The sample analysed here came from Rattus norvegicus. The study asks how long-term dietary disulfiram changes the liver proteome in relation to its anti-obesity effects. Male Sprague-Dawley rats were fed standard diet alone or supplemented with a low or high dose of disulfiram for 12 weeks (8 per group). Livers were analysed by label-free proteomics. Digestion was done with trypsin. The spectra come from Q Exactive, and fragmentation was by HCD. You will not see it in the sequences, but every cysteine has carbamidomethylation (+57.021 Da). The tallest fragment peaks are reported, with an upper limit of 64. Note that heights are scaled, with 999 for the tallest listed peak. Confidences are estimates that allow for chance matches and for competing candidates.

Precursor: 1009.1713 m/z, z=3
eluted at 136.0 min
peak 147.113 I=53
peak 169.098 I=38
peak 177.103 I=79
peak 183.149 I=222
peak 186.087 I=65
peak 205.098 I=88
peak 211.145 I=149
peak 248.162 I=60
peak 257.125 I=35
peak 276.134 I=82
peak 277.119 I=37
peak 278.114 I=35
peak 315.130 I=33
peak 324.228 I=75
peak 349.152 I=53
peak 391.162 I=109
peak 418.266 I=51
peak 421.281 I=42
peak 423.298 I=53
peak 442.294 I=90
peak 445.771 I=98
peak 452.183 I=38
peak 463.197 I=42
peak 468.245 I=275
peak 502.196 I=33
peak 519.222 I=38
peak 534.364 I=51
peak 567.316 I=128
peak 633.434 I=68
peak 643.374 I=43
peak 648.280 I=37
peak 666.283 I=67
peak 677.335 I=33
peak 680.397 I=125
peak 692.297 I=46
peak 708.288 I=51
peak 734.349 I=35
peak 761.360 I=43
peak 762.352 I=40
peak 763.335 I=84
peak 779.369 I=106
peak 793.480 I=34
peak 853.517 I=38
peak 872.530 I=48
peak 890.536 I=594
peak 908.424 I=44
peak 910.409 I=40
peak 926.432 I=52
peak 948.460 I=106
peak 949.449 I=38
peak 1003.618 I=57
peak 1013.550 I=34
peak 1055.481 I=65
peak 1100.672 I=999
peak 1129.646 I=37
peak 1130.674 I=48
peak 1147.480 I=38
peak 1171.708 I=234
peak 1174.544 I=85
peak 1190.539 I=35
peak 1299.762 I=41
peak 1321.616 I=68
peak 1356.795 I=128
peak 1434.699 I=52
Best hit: GFADQFLFEYSSNYGQAPLPLLVGYTK (near certain, 99%)
Modifications: none
Monoisotopic mass: 3024.4909 Da
Error: +0.4 ppm
Share of listed intensity explained: 81%
Cleavages seen: 20 of 26
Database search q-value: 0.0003
Source protein: Vitamin D-binding protein (Gc, P04276)
Location: 154-180
Taxon: Rattus norvegicus
Precursor neutral mass: 3024.492 Da
Marked peaks:
147.113 y1
169.098 internal AP
177.103 a2
183.149 internal PL-28
186.087 internal GQ
205.098 b2
211.145 internal PL
248.162 y2
257.125 internal GQA
276.134 b3
277.119 internal FE
278.114 internal NY
315.130 internal ADQ
324.228 internal LPL
349.152 internal YGQ
391.162 b4
421.281 internal PLPL
423.298 internal PLLV
445.771 y8^2+
463.197 internal NYGQ
468.245 y4
502.196 b5-17
519.222 b5
534.364 internal PLPLL
567.316 y5
633.434 internal PLPLLV
648.280 b6-18
666.283 b6
680.397 y6
761.360 b7-18
762.352 b7-17
779.369 b7
793.480 y7
872.530 y8-18
890.536 y8
908.424 b8-18
926.432 b8
1003.618 y9
1055.481 b9
1100.672 y10
1171.708 y11
1299.762 y12
1356.795 y13